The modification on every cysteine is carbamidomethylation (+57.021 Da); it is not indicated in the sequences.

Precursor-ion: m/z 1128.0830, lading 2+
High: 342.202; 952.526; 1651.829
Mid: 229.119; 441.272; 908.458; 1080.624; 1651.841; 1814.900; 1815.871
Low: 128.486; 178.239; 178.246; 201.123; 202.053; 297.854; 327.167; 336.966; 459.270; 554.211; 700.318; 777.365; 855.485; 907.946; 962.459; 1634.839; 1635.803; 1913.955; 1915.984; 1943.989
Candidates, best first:
#1 EVIVYPEESEKPPLGEGLNR 90%
Modifications: none | Formula: C100H159N25O34 | Theoretical neutral mass: 2254.1481 Da | Precursor error: +1.5 ppm | Share of listed intensity explained: 75% | Cleavages seen: 8 of 19 | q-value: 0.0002 | Species: Trichoplusia ni
Marked peaks: 201.123 is a2; 229.119 is b2; 342.202 is b3; 441.272 is b4; 459.270 is y4; 700.318 is PEESEK internal; 855.485 is y8; 907.946 is y16++; 952.526 is y9; 1080.624 is y10; 1651.829 is y15; 1814.900 is y16; 1913.955 is y17

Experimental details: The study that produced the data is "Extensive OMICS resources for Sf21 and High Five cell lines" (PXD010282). Species in the dataset: Spodoptera frugiperda and Trichoplusia ni. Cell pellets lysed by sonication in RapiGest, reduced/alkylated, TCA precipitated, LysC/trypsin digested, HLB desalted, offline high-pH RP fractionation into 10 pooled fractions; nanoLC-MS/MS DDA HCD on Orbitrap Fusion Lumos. Experimental condition: strain: High Five; material: cells; extract: tryptic peptides, high pH reversed-phase prefractionated; method: MaxQuant Andromeda peak list, HCD FTMS. The proteins had been digested by trypsin. Peaks come from MaxQuant's processed lists, in which most multiply charged fragments are given as 1+.